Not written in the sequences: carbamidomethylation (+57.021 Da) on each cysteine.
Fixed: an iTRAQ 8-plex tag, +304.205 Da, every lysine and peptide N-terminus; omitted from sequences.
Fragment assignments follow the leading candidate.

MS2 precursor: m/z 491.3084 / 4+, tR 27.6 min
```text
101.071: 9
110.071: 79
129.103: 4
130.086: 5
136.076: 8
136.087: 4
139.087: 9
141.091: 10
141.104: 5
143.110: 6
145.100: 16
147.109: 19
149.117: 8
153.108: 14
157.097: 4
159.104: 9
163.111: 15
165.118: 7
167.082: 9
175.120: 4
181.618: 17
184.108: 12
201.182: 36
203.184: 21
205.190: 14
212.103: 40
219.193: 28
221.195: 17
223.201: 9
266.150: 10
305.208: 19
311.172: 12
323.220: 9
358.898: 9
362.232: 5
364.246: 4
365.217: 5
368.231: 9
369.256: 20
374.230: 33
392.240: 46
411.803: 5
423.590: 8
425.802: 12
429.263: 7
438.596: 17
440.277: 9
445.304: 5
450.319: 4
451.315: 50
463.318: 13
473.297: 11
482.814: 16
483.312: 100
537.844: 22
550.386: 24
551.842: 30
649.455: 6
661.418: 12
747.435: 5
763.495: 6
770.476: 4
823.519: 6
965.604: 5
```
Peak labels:
y1	451.32
y2	550.39
y3	649.46
y4	763.50
b1^2	369.26
b2^2	425.80
b3^2	483.31
b4^2	551.84
b4^3	368.23
b6^3	438.60
internal PNV	311.17
immonium H	110.07
Rank 1: KLDHPNVVK (99%)
Modified residues: only the fixed ones
Monoisotopic mass: 1961.2190 Da
Bond coverage: 8 of 8
Residues the ladder does not order: none

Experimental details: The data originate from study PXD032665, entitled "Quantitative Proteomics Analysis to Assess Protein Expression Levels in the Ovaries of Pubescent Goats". The sample was obtained from Capra hircus. Recorded for this sample: strain: Anhui white goat; material: ovary; itraq mix: prepubertal and pubertal ovaries. Digestion protease: trypsin. For these measurements the instrument was Q Exactive HF.